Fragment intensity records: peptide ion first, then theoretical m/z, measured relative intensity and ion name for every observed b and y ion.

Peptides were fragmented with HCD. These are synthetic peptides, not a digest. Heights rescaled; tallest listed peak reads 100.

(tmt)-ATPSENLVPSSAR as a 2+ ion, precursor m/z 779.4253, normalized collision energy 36
BEGIN PEAKS
{1156.596, 100.00%} = y11
{402.255, 81.98%} = b2
{301.207, 66.02%} = b1
{517.273, 56.01%} = y5
{1041.578, 50.00%} = b8
{942.509, 48.00%} = b7
{829.425, 37.99%} = b6
{175.119, 31.01%} = y1
{1257.643, 31.01%} = y12
{843.468, 25.00%} = y8
{715.382, 18.01%} = b5
{616.341, 11.00%} = y6
{1059.543, 10.00%} = y10
{729.425, 8.00%} = y7
{972.511, 8.00%} = y9
{586.340, 7.00%} = b4
{246.156, 5.00%} = y2
{333.188, 4.00%} = y3
{578.801, 3.00%} = y11²⁺
{629.325, 2.00%} = y12²⁺
{420.220, 1.00%} = y4
{1225.663, 1.00%} = b10
{1312.695, 1.00%} = b11
END PEAKS

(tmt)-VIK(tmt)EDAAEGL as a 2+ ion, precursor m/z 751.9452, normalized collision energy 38
BEGIN PEAKS
{522.329, 100.00%} = b5²⁺
{657.887, 35.01%} = b8²⁺
{593.366, 28.00%} = b7²⁺
{557.847, 27.00%} = b6²⁺
{329.239, 17.00%} = b1
{686.398, 14.00%} = b9²⁺
{442.323, 7.00%} = b2
{1174.652, 5.00%} = y9
{189.123, 3.00%} = y2
{1061.568, 3.00%} = y8
{132.102, 2.00%} = y1
{1043.650, 2.00%} = b5
{1114.687, 1.00%} = b6
{1185.724, 1.00%} = b7
END PEAKS

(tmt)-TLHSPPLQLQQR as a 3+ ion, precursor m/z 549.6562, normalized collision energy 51
BEGIN PEAKS
{331.218, 100.00%} = b1
{444.302, 89.99%} = b2
{175.119, 20.00%} = y1
{882.516, 15.00%} = y7
{672.379, 13.00%} = y5
{785.463, 11.00%} = y6
{291.184, 10.00%} = b3²⁺
{334.700, 10.00%} = b4²⁺
{544.320, 10.00%} = y4
{581.361, 10.00%} = b3
{303.178, 6.00%} = y2
{383.226, 6.00%} = b5²⁺
{431.236, 6.00%} = y3
{668.393, 3.00%} = b4
{979.568, 2.00%} = y8
END PEAKS